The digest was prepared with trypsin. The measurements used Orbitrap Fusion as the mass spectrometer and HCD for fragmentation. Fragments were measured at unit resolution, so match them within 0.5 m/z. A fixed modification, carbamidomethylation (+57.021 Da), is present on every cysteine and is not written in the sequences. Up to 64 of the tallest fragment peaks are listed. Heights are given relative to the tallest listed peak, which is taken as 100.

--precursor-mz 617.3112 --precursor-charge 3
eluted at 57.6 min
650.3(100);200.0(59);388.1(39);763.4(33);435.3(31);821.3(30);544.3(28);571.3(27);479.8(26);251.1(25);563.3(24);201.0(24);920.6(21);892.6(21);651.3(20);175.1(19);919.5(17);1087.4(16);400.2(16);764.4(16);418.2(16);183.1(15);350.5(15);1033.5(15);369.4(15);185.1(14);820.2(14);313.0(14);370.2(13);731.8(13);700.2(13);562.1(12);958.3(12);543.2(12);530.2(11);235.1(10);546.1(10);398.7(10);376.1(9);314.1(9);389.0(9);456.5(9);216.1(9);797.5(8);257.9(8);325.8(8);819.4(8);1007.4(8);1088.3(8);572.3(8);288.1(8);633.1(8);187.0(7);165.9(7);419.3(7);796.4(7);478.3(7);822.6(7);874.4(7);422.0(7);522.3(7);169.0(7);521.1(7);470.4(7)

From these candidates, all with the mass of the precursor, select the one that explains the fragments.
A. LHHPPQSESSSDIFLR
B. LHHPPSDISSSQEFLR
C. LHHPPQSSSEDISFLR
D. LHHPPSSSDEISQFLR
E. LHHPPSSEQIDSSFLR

D, that is, LHHPPSSSDEISQFLR.

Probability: 0.99
Labelled peaks: 175.1 (y1), 251.1 (b2), 288.1 (y2), 325.8 (y5++), 388.1 (b3), 389.0 (b3 isotope), 418.2 (y3-NH3), 422.0 (b8++), 435.3 (y3), 479.8 (b9++), 544.3 (b10++), 563.3 (y4), 650.3 (y5), 651.3 (y5 isotope), 731.8 (y13++), 763.4 (y6), 764.4 (y6 isotope), 874.4 (y7-H2O), 892.6 (y7), 958.3 (b9), 1007.4 (y8), 1087.4 (b10), 1088.3 (b10 isotope)